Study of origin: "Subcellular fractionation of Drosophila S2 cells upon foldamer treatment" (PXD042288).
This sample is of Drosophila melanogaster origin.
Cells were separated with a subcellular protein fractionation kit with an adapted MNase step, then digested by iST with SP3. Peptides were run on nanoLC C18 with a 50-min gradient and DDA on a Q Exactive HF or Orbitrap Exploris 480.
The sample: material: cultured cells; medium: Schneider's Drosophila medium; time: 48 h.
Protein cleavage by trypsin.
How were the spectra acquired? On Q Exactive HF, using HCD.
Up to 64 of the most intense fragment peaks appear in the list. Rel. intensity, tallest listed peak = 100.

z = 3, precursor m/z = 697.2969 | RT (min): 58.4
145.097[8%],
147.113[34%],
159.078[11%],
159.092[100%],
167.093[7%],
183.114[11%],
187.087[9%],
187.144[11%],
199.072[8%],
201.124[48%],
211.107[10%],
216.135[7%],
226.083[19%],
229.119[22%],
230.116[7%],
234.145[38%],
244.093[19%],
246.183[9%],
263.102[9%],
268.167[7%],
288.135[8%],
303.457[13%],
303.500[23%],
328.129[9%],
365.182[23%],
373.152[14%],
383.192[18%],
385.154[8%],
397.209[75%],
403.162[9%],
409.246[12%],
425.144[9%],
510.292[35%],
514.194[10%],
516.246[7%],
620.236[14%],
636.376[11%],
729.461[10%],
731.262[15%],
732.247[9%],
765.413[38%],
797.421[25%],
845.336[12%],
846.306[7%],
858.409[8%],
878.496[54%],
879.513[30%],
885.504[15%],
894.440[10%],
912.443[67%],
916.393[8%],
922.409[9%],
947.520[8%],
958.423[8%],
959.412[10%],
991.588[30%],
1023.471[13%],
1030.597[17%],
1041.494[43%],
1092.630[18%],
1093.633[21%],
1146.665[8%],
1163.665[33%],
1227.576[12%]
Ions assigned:
147.113 y1
234.145 y2
397.209 y3
510.292 y4
797.421 y6
912.443 y7
1041.494 y8
1227.576 y9
244.093 b2
620.236 b5
216.135 y2-H2O
894.440 y7-H2O
1023.471 y8-H2O
226.083 b2-H2O
373.152 b3-H2O
731.262 b6-H2O
732.247 b6-NH3
263.102 FD internal
288.135 TW internal
385.154 DTW-H2O internal
403.162 DTW internal
516.246 DTWI internal
159.092 imm. W
Peptide matches: {"ENFDNENWEDTWIYSK": "near certain, 99%"}
PTMs: none
Monoisotopic mass: 2088.8701 Da
Precursor mass error: -0.6 ppm
Bonds covered: 10 of 15
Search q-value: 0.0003
Protein's organism: Drosophila melanogaster